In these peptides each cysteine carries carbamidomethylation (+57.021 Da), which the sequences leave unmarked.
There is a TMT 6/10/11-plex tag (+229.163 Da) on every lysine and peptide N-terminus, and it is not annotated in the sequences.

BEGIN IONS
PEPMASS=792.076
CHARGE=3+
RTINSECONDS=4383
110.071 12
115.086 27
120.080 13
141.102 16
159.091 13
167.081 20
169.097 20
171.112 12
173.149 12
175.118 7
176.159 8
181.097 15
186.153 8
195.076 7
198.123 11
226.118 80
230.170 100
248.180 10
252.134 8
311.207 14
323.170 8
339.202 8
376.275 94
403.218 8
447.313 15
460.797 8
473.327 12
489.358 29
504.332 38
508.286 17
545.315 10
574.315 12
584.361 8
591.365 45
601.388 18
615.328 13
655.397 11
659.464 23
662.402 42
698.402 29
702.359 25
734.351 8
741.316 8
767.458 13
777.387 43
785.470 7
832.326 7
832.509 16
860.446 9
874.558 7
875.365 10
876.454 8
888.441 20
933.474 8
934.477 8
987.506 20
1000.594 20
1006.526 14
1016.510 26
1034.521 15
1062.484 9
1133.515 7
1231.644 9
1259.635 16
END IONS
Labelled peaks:
159.091	immonium W
230.170	intact tag
323.170	PPQ internal
376.275	y1
504.332	y2
545.315	y8-H3PO4²⁺
584.361	y3-NH3
601.388	y3
615.328	b3
702.359	b4
767.458	y5-H3PO4
860.446	a5
888.441	b5
987.506	b6
Putative peptide: EQQSWVISPPQPS(ph)PQK
Probability correct: 50%
Other candidates: EQQSWVIS(ph)PPQPSPQK (50%)
The peaks do not settle the modification site.
Protein: Calmodulin-regulated spectrin-associated protein 2 (CAMSAP2, Q08AD1)
Location: 924-939
Taxon: Homo sapiens

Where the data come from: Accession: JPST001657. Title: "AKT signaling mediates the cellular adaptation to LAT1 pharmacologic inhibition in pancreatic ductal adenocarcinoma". organism=Homo sapiens. The study asks how pancreatic cancer cells adapt to pharmacologic inhibition of the amino acid transporter LAT1. MIA PaCa-2 cells were treated with the LAT1 inhibitor JPH203, and a second experiment combined it with the AKT inhibitor MK-2206. Each experiment is one TMT-multiplexed set: the phosphoproteomics set was enriched by IMAC and run as several fractions, and the combination set was run as two runs. Protein cleavage by trypsin. Measurements were performed with Q Exactive as the instrument.